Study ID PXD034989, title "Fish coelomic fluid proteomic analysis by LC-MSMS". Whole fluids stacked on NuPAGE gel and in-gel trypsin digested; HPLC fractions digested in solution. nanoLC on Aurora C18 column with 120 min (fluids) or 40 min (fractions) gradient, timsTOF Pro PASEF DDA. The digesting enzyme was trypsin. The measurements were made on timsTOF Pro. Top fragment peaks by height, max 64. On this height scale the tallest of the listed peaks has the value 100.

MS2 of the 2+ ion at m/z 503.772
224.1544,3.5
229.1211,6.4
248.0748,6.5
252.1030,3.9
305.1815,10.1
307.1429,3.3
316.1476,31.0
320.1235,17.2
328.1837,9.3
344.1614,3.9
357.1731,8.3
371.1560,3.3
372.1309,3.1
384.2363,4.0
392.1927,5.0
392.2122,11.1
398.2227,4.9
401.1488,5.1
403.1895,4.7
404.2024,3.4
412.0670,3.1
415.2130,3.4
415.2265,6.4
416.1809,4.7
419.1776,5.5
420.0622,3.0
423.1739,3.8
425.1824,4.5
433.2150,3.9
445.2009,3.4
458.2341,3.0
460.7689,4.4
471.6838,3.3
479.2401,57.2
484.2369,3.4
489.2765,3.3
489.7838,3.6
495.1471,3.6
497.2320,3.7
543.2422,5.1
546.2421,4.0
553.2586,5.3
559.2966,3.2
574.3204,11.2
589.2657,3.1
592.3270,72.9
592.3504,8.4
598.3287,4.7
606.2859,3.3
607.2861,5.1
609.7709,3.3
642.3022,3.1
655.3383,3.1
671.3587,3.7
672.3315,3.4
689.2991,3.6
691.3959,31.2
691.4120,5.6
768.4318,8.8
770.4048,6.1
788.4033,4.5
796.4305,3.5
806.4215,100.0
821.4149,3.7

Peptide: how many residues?
It has 10 residues.

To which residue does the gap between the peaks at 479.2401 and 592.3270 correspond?
Between the peaks lies a gap of 113.0869, matching leucine or isoleucine (L/I), for which the residue mass is 113.0841.

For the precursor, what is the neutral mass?
1005.529 Da, calculated as (m/z − 1.00728) × 2.

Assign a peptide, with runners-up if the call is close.
SLDVLSSSAK (confidence 99%)

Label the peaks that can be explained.
y3: 305.1815
b3: 316.1476
internal LDV: 328.1837
y4: 392.2122
b4: 415.2130
y5: 479.2401
y6-H2O: 574.3204
y6: 592.3270
y7: 691.3959
y8-H2O: 788.4033
y8: 806.4215

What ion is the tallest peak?
The peak at m/z 806.4215 belongs to y8, i.e. the last 8 residues (DVLSSSAK), charge 1+.

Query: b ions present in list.
b3 and b4.

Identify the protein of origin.
Very low-density lipoprotein receptor-like (lrp13, A0A8C9ZWA4, Sander lucioperca), residues 556 to 565.